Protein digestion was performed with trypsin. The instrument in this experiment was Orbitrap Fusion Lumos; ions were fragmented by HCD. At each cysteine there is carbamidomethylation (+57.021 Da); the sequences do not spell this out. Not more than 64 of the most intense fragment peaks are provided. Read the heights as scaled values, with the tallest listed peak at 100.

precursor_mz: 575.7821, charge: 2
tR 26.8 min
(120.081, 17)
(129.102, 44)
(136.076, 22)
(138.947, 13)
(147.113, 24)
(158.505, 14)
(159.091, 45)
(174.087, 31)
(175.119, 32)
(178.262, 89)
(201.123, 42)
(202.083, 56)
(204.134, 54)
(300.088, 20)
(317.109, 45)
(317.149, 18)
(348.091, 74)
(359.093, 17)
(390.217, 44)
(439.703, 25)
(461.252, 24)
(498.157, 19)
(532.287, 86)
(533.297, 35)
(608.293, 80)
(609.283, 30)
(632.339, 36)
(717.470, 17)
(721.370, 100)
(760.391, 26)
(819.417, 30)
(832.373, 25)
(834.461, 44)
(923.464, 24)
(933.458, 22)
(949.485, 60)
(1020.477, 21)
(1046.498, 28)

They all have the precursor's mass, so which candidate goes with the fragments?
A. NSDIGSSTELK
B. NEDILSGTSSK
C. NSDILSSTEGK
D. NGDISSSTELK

(C)
Counting the matched b and y ions gives 6 for A, 1 for B, 8 for C and 1 for D.

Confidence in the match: firm, 99%
Ion assignments: y1-H2O at 129.102, y1 at 147.113, a2 at 174.087, b2 at 202.083, y2 at 204.134, b3 at 317.109, y6 at 608.293, y7 at 721.370, y8 at 834.461, y9 at 949.485